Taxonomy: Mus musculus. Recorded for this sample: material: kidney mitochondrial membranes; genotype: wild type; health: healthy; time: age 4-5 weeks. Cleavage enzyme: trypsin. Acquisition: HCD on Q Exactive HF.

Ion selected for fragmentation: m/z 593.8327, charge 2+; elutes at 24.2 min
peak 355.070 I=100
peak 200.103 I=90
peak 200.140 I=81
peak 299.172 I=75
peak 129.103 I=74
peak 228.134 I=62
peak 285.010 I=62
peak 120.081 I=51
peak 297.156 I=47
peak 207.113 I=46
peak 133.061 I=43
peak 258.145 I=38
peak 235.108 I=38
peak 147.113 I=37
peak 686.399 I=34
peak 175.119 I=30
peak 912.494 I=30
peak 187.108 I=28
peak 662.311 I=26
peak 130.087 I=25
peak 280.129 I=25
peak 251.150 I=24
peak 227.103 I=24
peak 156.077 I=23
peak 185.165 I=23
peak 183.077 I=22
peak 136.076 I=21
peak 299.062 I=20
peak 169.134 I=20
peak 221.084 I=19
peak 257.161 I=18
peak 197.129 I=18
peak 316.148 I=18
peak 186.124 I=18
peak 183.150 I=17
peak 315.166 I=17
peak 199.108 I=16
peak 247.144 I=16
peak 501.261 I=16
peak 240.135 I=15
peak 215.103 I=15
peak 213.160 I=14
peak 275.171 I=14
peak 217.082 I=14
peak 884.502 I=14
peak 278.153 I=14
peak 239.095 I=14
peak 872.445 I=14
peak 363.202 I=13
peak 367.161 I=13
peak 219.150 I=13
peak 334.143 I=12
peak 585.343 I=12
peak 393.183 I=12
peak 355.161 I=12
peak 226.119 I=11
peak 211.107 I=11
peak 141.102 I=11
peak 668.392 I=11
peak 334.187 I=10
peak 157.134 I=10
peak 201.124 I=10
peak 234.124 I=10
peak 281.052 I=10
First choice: RFPALTPEQK
Estimated probability: 90%
Also possible: none
Mods: none | Chemical formula: C54H87N15O15 | Error: +0.2 ppm | Explained intensity: 20% | Cleavages seen: 3 of 9 | From protein: Fructose-bisphosphate aldolase B (Aldob, Q91Y97) | Protein positions: 4-13 | Organism: Mus musculus
Annotated peaks: 129.103 y1-H2O, 120.081 imm F, 258.145 y2-NH3, 147.113 y1, 686.399 b6, 912.494 b8, 130.087 y1-NH3, 257.161 y2-H2O, 275.171 y2, 884.502 a8, 668.392 b6-H2O